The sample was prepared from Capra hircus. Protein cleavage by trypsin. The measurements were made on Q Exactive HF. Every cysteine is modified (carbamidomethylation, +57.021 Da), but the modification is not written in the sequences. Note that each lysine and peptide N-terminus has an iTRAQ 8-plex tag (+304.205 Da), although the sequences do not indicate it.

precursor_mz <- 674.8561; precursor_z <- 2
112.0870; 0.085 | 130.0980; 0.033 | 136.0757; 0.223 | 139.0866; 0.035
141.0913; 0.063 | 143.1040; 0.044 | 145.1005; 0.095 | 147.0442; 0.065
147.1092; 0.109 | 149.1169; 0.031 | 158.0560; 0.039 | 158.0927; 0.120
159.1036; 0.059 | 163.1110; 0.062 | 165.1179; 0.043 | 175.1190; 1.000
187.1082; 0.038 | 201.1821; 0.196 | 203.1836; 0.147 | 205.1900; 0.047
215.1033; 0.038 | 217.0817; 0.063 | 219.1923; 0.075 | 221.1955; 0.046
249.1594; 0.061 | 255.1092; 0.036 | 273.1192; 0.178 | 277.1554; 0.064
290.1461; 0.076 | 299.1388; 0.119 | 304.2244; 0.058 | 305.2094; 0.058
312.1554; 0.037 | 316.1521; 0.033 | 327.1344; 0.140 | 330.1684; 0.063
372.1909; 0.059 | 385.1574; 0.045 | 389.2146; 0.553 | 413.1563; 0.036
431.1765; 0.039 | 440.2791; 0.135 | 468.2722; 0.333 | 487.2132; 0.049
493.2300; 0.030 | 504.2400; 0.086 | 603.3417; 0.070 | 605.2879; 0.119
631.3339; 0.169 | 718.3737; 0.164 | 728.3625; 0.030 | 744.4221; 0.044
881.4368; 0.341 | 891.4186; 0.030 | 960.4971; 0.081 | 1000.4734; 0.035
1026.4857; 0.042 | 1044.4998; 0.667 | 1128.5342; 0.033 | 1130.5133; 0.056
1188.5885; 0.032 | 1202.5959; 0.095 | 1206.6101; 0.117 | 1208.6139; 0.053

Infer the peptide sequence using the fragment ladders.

Converting the precursor at m/z 674.8561 (2+) to neutral mass gives 1347.698 Da.

y ions, from the C-terminus, starting at water plus a proton (19.018):
y1 175.1190: +156.1012 = R
y2 290.1461: +115.0271 = D
y3 389.2146: +99.0685 = V
y4 504.2400: +115.0254 = D
y5 605.2879: +101.0479 = T
y6 718.3737: +113.0858 = L/I
y7 881.4368: +163.0631 = Y
From: last y ion; to: whole peptide (MH+); difference: 467.27 = Y with the terminal +304.21

Starting from a proton (1.007), the b series reads from the N-terminus:
b1 468.2722: +467.2649 = Y with the terminal +304.21
b2 631.3339: +163.0617 = Y
b3 744.4221: +113.0882 = L/I
b5 960.4971: +216.0750 = possibly D + T, or E + S
From the last b ion up to MH+ less water: 370.20 = residues not identified by this step

The peptide in the match is YYLTDVDR, at 1347.698 Da by calculation. These steps cannot tell L from I.

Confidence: firm, 99%
Fragment assignments: 175.1190 is y1; 389.2146 is y3; 881.4368 is y7; 468.2722 is b1; 136.0757 is imm Y; 273.1192 is y2-NH3; 631.3339 is b2; 718.3737 is y6; 440.2791 is a1; 158.0927 is y1-NH3; 605.2879 is y5; 504.2400 is y4; 112.0870 is imm R-NH3; 960.4971 is b5; 290.1461 is y2; 603.3417 is a2; 277.1554 is internal YL; 217.0817 is internal TD; 330.1684 is internal LTD; 249.1594 is internal YL-CO; 372.1909 is y3-NH3; 487.2132 is y4-NH3; 744.4221 is b3; 431.1765 is internal TDVD; 215.1033 is internal DV; 187.1082 is internal DV-CO; 312.1554 is internal LTD-H2O; 316.1521 is internal TDV; 493.2300 is internal YLTD